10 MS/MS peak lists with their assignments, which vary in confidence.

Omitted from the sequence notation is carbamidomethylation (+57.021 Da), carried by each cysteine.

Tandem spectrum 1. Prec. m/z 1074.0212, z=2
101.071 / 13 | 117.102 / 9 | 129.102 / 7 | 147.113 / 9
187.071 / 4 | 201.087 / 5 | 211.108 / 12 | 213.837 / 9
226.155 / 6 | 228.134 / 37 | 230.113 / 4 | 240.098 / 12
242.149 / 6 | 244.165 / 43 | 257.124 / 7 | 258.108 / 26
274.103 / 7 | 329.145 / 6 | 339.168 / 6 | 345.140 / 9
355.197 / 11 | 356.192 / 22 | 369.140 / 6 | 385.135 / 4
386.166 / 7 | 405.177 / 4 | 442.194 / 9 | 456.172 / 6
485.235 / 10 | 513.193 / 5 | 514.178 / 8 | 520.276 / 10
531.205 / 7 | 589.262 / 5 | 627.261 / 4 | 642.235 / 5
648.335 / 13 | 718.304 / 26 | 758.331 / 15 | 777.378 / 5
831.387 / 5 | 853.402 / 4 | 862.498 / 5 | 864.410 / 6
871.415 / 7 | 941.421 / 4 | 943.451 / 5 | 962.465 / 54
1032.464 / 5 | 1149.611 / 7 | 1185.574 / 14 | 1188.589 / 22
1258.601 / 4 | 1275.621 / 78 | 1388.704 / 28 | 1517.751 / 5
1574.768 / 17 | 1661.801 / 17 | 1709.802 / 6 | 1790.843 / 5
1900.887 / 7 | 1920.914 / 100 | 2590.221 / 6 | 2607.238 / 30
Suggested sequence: VQQESGEISNLPSEQFEPK picked at isotope +1 99%
Theoretical neutral mass: 2145.0226 Da | Bonds covered: 15 of 18 | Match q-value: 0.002
Peaks accounted for:
101.071  immonium Q
129.102  y1-H2O+
147.113  y1+
187.071  internal GE
211.108  b2-NH3+
226.155  y2-H2O+
228.134  b2+
230.113  internal QE-CO
240.098  internal QE-H2O
244.165  y2+
257.124  internal QQ
258.108  internal QE
274.103  internal ESG
339.168  b3-NH3+
345.140  internal QES
355.197  y3-H2O+
356.192  b3+
386.166  internal QQE
405.177  internal EQF
442.194  internal PSEQ
485.235  b4+
520.276  y4+
589.262  internal PSEQF
648.335  y5+
718.304  internal PSEQFE
758.331  b7+
777.378  y6+
853.402  b8-H2O+
864.410  y7+
871.415  b8+
941.421  b9-NH3+
943.451  y8-H2O+
1185.574  b11+
1188.589  y10+
1258.601  y11-NH3+
1275.621  y11+
1388.704  y12+
1517.751  y13+
1574.768  y14+
1661.801  y15+
1790.843  y16+
1900.887  y17-H2O+

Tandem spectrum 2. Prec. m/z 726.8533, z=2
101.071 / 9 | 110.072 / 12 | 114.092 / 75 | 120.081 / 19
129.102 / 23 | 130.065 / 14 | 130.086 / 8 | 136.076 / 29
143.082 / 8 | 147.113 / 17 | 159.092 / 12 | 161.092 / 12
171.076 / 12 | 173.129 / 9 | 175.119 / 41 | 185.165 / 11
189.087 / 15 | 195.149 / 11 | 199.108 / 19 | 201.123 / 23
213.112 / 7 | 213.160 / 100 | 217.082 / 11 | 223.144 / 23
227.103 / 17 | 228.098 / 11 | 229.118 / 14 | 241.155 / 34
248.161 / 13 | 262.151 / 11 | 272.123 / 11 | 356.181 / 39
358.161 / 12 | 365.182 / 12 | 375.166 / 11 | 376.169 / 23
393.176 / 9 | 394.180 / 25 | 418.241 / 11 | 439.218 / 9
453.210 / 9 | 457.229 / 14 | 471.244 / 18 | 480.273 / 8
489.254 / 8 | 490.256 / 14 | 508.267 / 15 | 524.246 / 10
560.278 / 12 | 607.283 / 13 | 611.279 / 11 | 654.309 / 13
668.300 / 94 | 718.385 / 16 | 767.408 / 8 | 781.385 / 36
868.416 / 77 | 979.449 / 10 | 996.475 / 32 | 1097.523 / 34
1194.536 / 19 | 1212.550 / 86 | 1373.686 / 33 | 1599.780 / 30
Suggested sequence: [Acetyl]-VVDTQSIGSAYDR 85%
Theoretical neutral mass: 1451.6892 Da | Bonds covered: 10 of 12 | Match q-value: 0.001
Peaks accounted for:
101.071  immonium Q
114.092  a1+
136.076  immonium Y
173.129  internal SI-CO
175.119  y1+
189.087  internal DT-CO
201.123  internal SI
213.160  a2+
217.082  internal DT
223.144  b2-H2O+
241.155  b2+
356.181  b3+
439.218  b4-H2O+
453.210  y3+
457.229  b4+
524.246  y4+
611.279  y5+
654.309  b6-H2O+
668.300  y6+
781.385  y7+
868.416  y8+
979.449  y9-NH3+
996.475  y9+
1097.523  y10+
1194.536  y11-H2O+
1212.550  y11+

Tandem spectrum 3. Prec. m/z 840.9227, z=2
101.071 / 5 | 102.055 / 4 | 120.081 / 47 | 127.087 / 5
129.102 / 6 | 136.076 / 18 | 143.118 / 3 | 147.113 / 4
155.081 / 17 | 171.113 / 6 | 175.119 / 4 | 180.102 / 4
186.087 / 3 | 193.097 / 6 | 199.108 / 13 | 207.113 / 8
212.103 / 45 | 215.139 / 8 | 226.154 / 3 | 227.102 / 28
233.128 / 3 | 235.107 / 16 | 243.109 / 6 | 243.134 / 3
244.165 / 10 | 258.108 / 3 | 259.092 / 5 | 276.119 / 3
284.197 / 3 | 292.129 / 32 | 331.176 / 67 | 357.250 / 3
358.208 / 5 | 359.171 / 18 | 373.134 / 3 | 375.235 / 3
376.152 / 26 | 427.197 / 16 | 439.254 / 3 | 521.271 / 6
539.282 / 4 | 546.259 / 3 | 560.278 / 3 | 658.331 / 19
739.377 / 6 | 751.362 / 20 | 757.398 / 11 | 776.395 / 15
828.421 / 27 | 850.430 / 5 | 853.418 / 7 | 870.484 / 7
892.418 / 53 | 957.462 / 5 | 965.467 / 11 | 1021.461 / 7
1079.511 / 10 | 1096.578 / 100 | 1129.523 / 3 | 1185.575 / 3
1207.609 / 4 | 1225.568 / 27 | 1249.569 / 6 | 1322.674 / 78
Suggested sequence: [Delta:H(2)C(2)]-AGGFPEPEIVHYNPK 85%
Theoretical neutral mass: 1679.8308 Da | Bonds covered: 11 of 14 | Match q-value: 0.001
Peaks accounted for:
102.055  immonium E
120.081  immonium F
127.087  a2+
129.102  y1-H2O+
136.076  immonium Y
147.113  y1+
155.081  b2+
199.108  internal PE-CO
212.103  b3+
215.139  internal EI-CO
226.154  y2-H2O+
227.102  internal PE
243.134  internal EI
244.165  y2+
331.176  a4+
358.208  y3+
359.171  b4+
439.254  internal PEIV
521.271  y4+
658.331  y5+
739.377  internal PEIVHY
757.398  y6+
870.484  y7+
1096.578  y9+
1207.609  y10-H2O+
1322.674  y11+

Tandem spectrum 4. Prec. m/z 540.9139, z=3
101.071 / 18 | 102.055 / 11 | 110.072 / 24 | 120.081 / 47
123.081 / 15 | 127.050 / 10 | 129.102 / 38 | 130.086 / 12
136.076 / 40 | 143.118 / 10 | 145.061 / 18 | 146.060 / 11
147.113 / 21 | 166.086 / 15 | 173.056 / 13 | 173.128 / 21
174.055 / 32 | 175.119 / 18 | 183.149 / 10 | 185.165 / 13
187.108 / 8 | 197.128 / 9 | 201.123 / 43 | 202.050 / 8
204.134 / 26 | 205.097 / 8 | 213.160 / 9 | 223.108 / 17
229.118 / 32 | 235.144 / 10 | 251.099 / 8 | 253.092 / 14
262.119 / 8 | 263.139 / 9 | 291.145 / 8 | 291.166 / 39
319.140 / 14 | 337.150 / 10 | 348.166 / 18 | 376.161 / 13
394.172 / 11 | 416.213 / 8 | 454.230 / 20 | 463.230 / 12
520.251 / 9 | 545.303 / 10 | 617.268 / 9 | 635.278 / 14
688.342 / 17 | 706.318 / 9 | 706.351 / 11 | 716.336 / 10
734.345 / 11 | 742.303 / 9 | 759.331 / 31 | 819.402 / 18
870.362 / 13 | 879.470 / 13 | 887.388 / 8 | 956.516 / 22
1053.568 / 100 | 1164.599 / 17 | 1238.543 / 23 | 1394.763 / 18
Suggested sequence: DGPIHDVQW[Dioxidation]SYSGK 90%
Theoretical neutral mass: 1619.7216 Da | Bonds covered: 10 of 13 | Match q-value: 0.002
Peaks accounted for:
101.071  immonium Q
110.072  immonium H
129.102  y1-H2O+
130.086  y1-NH3+
136.076  immonium Y
145.061  a2+
147.113  y1+
173.056  b2+
187.108  y2-NH3+
204.134  y2+
291.166  y3+
454.230  y4+
463.230  internal PIHD
520.251  b5+
617.268  b6-H2O+
635.278  b6+
706.351  a7+
716.336  b7-H2O+
734.345  b7+
742.303  y6-NH3+
759.331  y6+
870.362  y7-NH3+
887.388  y7+
1238.543  y10+

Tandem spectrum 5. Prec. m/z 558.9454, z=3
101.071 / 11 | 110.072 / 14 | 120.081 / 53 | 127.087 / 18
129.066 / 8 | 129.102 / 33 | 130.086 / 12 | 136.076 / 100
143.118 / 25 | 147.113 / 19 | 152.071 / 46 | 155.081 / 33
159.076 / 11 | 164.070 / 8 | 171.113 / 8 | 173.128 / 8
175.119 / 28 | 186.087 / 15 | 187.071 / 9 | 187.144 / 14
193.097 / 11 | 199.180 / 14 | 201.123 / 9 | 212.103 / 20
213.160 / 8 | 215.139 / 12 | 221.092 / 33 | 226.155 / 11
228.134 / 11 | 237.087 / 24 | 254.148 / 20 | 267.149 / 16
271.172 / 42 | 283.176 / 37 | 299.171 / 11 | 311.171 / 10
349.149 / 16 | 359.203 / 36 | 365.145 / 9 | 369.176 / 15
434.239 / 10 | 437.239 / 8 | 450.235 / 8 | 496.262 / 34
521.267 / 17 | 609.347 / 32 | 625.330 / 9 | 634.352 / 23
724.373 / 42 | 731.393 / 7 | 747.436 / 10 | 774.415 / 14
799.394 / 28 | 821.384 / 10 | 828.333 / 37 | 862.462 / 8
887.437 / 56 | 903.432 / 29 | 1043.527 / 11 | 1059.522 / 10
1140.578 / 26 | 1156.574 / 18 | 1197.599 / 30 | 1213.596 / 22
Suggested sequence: YGAGIGP[Oxidation]GVYDIHSPR 65%
Peaks accounted for:
110.072  immonium H
136.076  immonium Y
175.119  y1+
186.087  internal GAG
193.097  a2+
221.092  b2+
228.134  internal GIG
299.171  internal GAGI
349.149  b4+
359.203  y3+
496.262  y4+
609.347  y5+
724.373  y6+
887.437  y7+
1043.527  y9+
1156.574  y10+
1213.596  y11+

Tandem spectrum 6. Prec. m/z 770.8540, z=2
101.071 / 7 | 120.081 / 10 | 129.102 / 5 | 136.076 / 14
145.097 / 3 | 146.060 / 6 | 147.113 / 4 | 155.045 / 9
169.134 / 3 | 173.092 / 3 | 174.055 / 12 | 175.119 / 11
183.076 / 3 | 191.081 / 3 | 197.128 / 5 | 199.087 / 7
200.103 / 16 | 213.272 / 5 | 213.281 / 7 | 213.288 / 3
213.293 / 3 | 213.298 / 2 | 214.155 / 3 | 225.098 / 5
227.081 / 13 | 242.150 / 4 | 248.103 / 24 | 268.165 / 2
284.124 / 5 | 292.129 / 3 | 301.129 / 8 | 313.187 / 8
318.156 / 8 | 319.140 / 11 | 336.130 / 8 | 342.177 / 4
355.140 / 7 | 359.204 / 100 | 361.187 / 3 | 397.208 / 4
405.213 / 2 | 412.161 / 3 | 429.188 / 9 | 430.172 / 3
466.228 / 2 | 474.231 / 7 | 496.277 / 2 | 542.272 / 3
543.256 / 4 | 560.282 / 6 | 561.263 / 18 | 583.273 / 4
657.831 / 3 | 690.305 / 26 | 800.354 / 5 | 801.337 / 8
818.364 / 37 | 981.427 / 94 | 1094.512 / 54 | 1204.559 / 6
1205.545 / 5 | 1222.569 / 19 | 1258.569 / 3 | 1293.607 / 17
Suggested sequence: GW[Trp->Kynurenin]AQLYQESDPSR 90%
Theoretical neutral mass: 1539.6954 Da | Bonds covered: 10 of 12 | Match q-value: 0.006
Peaks accounted for:
101.071  immonium Q
136.076  immonium Y
175.119  y1+
200.103  internal AQ
214.155  internal QL-CO
242.150  internal QL
248.103  b2+
292.129  internal YQ
301.129  b3-H2O+
313.187  internal AQL
319.140  b3+
342.177  y3-NH3+
359.204  y3+
405.213  internal QLY
429.188  b4-H2O+
430.172  b4-NH3+
474.231  y4+
542.272  b5-H2O+
543.256  b5-NH3+
560.282  b5+
561.263  y5+
690.305  y6+
800.354  y7-H2O+
801.337  y7-NH3+
818.364  y7+
981.427  y8+
1094.512  y9+
1204.559  y10-H2O+
1205.545  y10-NH3+
1222.569  y10+
1293.607  y11+

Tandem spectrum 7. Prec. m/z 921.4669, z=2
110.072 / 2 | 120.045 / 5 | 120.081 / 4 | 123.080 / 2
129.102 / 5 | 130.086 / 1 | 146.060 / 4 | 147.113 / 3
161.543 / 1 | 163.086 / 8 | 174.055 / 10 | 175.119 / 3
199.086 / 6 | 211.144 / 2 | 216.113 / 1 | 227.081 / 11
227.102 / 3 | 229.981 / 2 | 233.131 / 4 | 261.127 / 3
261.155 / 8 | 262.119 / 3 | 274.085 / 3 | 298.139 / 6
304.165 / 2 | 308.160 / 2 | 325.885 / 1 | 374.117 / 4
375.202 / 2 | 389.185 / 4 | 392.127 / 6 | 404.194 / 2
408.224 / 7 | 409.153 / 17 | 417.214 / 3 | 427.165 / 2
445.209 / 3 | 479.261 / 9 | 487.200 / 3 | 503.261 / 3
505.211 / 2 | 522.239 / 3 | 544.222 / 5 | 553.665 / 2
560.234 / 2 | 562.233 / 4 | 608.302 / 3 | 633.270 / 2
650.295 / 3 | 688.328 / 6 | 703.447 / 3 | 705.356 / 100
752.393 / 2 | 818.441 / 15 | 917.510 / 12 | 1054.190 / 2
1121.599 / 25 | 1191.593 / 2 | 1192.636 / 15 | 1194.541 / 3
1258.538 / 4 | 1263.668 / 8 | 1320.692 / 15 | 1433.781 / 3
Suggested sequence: W[Trp->Kynurenin]AM[Oxidation]LGAAGFVIPEAFNK 90%
Theoretical neutral mass: 1840.9182 Da | Bonds covered: 14 of 16 | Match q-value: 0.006
Peaks accounted for:
120.081  immonium F
129.102  y1-H2O+
130.086  y1-NH3+
147.113  y1+
163.086  a1+
211.144  internal IP
227.102  internal PE
233.131  internal M[Oxidation]L-CO
261.127  internal M[Oxidation]L
261.155  y2+
262.119  b2+
298.139  internal PEA
304.165  internal GFV
375.202  internal AGFV
389.185  internal AM[Oxidation]LG
408.224  y3+
409.153  b3+
445.209  internal PEAF
479.261  y4+
522.239  b4+
608.302  y5+
650.295  b6+
688.328  y6-NH3+
705.356  y6+
818.441  y7+
917.510  y8+
1121.599  y10+
1192.636  y11+
1263.668  y12+
1320.692  y13+
1433.781  y14+

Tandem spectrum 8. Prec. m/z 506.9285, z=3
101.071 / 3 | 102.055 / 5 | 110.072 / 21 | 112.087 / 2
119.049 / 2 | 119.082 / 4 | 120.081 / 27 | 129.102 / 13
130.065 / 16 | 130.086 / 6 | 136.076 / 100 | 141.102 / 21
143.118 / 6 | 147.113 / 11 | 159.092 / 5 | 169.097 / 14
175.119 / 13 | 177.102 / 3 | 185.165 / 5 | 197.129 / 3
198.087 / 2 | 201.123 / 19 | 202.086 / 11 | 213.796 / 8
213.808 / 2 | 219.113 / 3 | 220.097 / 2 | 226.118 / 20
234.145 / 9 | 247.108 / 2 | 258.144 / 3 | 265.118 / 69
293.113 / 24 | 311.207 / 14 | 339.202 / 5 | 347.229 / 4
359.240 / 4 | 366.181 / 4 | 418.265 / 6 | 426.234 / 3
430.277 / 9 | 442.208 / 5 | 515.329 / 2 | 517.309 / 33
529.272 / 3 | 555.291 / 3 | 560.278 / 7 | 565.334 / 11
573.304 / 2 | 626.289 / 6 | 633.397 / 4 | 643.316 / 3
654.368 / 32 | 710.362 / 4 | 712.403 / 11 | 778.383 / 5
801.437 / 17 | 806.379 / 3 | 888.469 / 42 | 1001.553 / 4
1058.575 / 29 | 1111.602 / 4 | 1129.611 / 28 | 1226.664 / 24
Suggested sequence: unknown

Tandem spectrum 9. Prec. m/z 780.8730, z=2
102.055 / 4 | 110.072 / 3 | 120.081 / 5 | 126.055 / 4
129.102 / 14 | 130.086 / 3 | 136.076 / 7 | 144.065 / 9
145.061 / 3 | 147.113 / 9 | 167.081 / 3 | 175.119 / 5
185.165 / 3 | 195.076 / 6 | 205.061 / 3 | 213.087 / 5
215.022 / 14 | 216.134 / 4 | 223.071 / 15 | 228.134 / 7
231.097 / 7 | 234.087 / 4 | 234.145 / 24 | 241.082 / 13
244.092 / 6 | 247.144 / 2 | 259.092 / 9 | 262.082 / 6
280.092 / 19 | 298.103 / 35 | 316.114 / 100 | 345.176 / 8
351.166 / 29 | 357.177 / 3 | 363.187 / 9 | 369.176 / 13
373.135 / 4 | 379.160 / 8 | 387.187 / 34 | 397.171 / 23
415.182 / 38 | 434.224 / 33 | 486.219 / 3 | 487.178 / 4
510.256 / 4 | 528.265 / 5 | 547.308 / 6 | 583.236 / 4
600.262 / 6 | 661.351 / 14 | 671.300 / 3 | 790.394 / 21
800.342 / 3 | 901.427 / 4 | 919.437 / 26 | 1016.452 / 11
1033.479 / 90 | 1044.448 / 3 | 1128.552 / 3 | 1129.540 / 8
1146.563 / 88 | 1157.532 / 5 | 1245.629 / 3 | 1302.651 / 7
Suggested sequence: [Acetyl]-ESGVINEENIAESK 85%
Theoretical neutral mass: 1559.7315 Da | Bonds covered: 12 of 13 | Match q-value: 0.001
Peaks accounted for:
102.055  immonium E
129.102  y1-H2O+
130.086  y1-NH3+
144.065  a1+
145.061  internal SG
147.113  y1+
216.134  y2-H2O+
228.134  internal IN
231.097  a2+
234.145  y2+
241.082  b2-H2O+
244.092  internal NE
259.092  b2+
298.103  b3-H2O+
316.114  b3+
345.176  y3-H2O+
357.177  internal INE
363.187  y3+
373.135  internal NEE
387.187  y7-NH3++
397.171  b4-H2O+
415.182  b4+
434.224  y4+
486.219  internal INEE
487.178  internal NEEN
510.256  b5-H2O+
528.265  b5+
547.308  y5+
661.351  y6+
790.394  y7+
901.427  y8-H2O+
919.437  y8+
1016.452  y9-NH3+
1033.479  y9+
1128.552  y10-H2O+
1129.540  y10-NH3+
1146.563  y10+
1245.629  y11+
1302.651  y12+

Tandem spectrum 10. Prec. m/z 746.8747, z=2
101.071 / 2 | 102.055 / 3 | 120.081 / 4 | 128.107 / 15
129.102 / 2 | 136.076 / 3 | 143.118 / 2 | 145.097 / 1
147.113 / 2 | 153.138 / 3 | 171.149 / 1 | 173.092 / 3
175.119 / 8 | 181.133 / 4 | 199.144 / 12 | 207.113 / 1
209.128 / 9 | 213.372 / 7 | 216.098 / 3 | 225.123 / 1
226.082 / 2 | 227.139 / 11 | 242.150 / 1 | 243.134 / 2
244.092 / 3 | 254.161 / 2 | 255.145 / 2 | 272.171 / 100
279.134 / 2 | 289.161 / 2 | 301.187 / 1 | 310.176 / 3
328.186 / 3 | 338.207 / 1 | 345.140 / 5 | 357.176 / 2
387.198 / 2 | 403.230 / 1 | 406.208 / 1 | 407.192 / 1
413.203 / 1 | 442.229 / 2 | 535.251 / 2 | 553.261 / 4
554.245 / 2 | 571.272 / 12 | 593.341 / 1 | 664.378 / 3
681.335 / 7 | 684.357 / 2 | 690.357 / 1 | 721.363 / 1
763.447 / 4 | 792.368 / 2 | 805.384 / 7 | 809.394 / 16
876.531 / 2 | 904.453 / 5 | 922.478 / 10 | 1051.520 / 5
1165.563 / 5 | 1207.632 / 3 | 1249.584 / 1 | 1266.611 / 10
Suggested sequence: [Acetyl]-LATNEIQFFDPR 80%
Peaks accounted for:
101.071  immonium Q
102.055  immonium E
120.081  immonium F
128.107  a1+
145.097  internal AT-CO
173.092  internal AT
175.119  y1+
199.144  a2+
209.128  b2-H2O+
216.098  internal TN
225.123  internal EI-H2O
226.082  internal NE-H2O
227.139  b2+
242.150  internal IQ
243.134  internal EI
244.092  internal NE
254.161  y2-H2O+
255.145  y2-NH3+
272.171  y2+
310.176  b3-H2O+
328.186  b3+
345.140  internal TNE
357.176  internal NEI
387.198  y3+
442.229  b4+
553.261  b5-H2O+
554.245  b5-NH3+
571.272  b5+
681.335  y5+
684.357  b6+
792.368  y6-NH3+
809.394  y6+
922.478  y7+
1051.520  y8+
1165.563  y9+
1249.584  y10-NH3+
1266.611  y10+

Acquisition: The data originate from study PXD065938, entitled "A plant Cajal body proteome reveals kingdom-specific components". Sample source (organism): Nicotiana benthamiana. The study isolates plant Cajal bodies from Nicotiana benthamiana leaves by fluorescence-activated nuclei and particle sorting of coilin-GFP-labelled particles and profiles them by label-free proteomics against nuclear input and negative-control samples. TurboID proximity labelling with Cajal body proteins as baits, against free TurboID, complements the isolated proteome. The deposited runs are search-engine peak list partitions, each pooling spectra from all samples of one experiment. Formaldehyde-fixed leaves; FANS then FAPS of CoilinA-GFP particles, ultracentrifugation; or TurboID biotin labelling with streptavidin enrichment. SDS-PAGE in-gel digestion, C18 StageTips; nanoLC-MS/MS on Exploris 480 (top20 HCD) or Q Exactive HF (top7). Proteins were digested with trypsin. Peaks come from MaxQuant's processed lists, in which most multiply charged fragments are given as 1+.